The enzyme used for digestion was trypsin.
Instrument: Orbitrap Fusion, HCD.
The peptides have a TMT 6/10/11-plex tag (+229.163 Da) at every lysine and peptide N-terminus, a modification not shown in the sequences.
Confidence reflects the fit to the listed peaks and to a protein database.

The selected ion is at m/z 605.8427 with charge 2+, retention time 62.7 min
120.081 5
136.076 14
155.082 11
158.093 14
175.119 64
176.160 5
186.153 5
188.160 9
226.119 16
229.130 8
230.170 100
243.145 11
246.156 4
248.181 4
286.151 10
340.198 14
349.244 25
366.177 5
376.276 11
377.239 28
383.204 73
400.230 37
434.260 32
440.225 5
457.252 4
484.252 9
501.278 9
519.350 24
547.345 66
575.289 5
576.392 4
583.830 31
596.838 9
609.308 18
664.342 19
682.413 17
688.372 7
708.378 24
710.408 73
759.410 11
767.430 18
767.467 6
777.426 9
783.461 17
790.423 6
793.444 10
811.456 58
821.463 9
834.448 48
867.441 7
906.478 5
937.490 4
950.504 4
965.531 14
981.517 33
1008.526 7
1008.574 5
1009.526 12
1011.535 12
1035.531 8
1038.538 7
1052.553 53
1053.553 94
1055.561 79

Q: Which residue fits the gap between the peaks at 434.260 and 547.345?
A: It works out to 113.085, which fits leucine or isoleucine (L/I) (residue mass 113.084).

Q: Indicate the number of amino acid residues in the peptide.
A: 9 amino acid residues.

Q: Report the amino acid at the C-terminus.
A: Arginine, i.e. R.

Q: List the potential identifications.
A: FGLYTPGAR, probability 99%

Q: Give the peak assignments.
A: 120.081 (imm(F)), 136.076 (imm(Y)), 155.082 (internal-PG), 158.093 (y1-NH3), 175.119 (y1), 226.119 (internal-PGA), 229.130 (y2-NH3), 230.170 (cleaved tag), 246.156 (y2), 286.151 (y3-NH3), 349.244 (a1), 377.239 (b1), 383.204 (y4-NH3), 400.230 (y4), 434.260 (b2), 484.252 (y5-NH3), 501.278 (y5), 519.350 (a3), 547.345 (b3), 596.838 (precursor-H2O++), 664.342 (y6), 682.413 (a4), 710.408 (b4), 759.410 (y7-H2O), 777.426 (y7), 783.461 (a5), 793.444 (b5-H2O), 811.456 (b5), 834.448 (y8), 965.531 (b7)

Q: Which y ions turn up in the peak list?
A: y1, y2, y4, y5, y6, y7 and y8.

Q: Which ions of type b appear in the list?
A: b1, b2, b3, b4, b5 and b7.